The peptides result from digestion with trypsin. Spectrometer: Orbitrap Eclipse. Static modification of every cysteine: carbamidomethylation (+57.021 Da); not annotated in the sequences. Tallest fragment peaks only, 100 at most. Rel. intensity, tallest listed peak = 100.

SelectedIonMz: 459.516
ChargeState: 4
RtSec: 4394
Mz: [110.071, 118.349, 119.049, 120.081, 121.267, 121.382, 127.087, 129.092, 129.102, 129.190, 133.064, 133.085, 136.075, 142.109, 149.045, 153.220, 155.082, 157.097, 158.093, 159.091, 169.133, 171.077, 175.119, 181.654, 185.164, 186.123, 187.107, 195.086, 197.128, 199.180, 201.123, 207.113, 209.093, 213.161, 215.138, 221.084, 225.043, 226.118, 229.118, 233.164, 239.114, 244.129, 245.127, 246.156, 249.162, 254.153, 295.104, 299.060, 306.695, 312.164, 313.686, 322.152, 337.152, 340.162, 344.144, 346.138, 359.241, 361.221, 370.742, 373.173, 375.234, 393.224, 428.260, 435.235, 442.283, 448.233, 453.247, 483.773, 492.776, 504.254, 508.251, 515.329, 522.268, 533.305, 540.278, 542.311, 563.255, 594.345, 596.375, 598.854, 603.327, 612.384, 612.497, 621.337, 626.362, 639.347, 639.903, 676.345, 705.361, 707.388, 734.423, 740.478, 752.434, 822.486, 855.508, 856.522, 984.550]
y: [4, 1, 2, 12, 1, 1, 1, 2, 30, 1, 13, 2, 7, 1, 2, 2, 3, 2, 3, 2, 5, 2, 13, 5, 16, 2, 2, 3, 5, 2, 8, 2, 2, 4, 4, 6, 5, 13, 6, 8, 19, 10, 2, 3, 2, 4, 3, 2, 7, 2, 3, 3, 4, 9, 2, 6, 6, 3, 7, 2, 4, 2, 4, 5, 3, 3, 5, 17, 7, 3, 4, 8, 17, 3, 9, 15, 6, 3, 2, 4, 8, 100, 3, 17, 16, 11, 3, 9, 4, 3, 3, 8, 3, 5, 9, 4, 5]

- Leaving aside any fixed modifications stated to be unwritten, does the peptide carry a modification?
  None to report.

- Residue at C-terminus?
  Arginine, R.

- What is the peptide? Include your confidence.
  THTLSVLVEDKPGVLAR (near certain)

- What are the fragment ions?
  612.384 = y6; 129.102 = int. GV-CO; 239.114 = b2; 621.337 = b6-H2O; 522.268 = b5-H2O; 483.773 = y9-H2O(2+); 185.164 = int. VL-CO; 542.311 = y10(2+); 175.119 = y1; 639.347 = b6; 244.129 = int. DK; 340.162 = b3; 855.508 = y8; 540.278 = b5; 201.123 = int. LS; 515.329 = y5; 603.327 = b11-H2O(2+); 740.478 = y7; 492.776 = y9(2+); 370.742 = y7(2+); 306.695 = y6(2+); 359.241 = y3; 229.118 = int. VE; 453.247 = b4; 435.235 = b4-H2O; 984.550 = y9; 197.128 = int. TL-H2O; 428.260 = y8(2+); 598.854 = y11(2+); 215.138 = int. TL; 213.161 = int. VL; 254.153 = int. PGV; 110.071 = immonium H; 734.423 = b7-H2O; 752.434 = b7; 158.093 = y1-NH3; 533.305 = y10-H2O(2+); 322.152 = b3-H2O; 155.082 = int. PG; 246.156 = y2; 312.164 = a3; 187.107 = int. SV; 157.097 = int. GV; 373.173 = int. EDK; 344.144 = int. VED; 127.087 = int. PG-CO

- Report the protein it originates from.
  Putative acetolactate synthase small subunit (ilvH, P9WKJ3), residues 5 to 21.

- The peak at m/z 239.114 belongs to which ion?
  The signal at m/z 239.114 corresponds to b2, namely the first 2 residues (TH), charge 1+.

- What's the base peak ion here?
  That peak, m/z 612.384, is y6: the last 6 residues (PGVLAR), charge 1+.